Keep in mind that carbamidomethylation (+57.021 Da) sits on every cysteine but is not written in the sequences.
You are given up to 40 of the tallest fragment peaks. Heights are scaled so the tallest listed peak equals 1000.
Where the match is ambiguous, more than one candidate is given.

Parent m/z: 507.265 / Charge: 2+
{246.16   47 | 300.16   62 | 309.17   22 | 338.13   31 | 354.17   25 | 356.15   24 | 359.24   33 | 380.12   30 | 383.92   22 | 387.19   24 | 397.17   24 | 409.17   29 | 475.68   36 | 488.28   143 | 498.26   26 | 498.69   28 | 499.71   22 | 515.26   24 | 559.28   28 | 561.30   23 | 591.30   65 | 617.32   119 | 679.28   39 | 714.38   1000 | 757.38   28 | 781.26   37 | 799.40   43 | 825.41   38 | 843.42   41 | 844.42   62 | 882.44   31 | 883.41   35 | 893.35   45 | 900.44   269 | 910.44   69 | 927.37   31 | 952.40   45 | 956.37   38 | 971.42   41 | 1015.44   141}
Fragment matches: 488.28 [y4], 617.32 [y5 +E], 309.17 [y5++], 714.38 [y6 +P], 900.44 [y8 +AD], 300.16 [b3 +IAD], 882.44 [y8-H2O], 883.41 [y8-NH3], 498.26 [precursor-H2O++]
First choice: IADPEAEIR
Assignment confidence: good
Modified residues: none; Chemical formula: C43H72N12O16; Intensity explained: 59%; Bonds covered: 4 of 8; Protein's organism: Caulobacter vibrioides; Observed mass: 1012.515 Da

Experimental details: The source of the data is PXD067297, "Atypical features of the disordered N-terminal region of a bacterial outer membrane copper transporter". Organism of origin: Caulobacter vibrioides NA1000. The sample: strain: NA1000; medium: PYE. Proteins were subjected to digestion with trypsin. MS/MS acquired on timsTOF Pro.